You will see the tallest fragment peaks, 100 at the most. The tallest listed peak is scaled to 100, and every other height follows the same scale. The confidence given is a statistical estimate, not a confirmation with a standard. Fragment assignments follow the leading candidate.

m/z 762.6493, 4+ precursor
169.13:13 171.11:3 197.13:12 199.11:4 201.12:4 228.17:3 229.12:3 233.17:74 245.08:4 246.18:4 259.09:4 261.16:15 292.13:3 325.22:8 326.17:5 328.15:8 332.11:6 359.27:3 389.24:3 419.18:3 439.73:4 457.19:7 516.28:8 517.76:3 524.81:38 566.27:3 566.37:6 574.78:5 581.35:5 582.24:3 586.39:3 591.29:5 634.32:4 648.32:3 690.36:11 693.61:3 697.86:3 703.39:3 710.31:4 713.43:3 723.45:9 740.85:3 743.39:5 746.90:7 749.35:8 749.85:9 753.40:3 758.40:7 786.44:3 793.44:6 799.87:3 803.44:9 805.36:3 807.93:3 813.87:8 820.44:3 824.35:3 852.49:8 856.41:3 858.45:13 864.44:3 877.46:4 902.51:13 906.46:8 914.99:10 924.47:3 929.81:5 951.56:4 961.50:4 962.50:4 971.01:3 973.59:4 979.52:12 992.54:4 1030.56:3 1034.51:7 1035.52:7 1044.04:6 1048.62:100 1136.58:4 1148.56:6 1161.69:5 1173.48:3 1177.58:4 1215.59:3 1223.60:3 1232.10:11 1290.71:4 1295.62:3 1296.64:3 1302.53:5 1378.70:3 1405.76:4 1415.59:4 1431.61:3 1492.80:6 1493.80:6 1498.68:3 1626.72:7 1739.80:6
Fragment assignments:
1048.62  y9
233.17  a2
524.81  y9^2+
261.16  b2
169.13  int. PV-CO
197.13  int. PV
690.36  int. PVEHQV
1232.10  y20^2+
723.45  y6
852.49  y7
325.22  int. PVK
746.90  y13^2+
758.40  p-NH3^4+
1493.80  y13 M+1
332.11  int. SDE
1492.80  y13
581.35  y10^2+
326.17  int. PVE
743.39  int. PVKPC(+71.04)F
591.29  int. PVEHQ
1161.69  y10
929.81  y23^3+
246.18  y2
201.12  int. VE-CO
951.56  y8
245.08  int. DE
877.46  y15^2+
1405.76  y12
1223.60  y20-NH3^2+
586.39  y5
820.44  y14^2+
1295.62  b21^2+
359.27  y3
229.12  int. VE
419.18  int. PC(+71.04)F
228.17  y2-H2O
582.24  int. PC(+71.04)FY
292.13  int. YQ
703.39  y12^2+
864.44  y21^3+
Putative IDs:
- FIPVKPC(+71.04)FYQNFSDEIPVEHQVLVK (0.70)
Precursor neutral mass: 3046.568 Da

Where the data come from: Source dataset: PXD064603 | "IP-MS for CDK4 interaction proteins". The sample was prepared from Homo sapiens. Sample details: strain: HEK-293T; material: cells; genotype: Flag-CDK4 overexpression; treatment: anti-Flag immunoprecipitation; time: 48 h after transfection; extract: Flag M2-agarose pull-down, SDS-PAGE. Cleavage enzyme: trypsin. These are HCD spectra acquired on Orbitrap Fusion Lumos.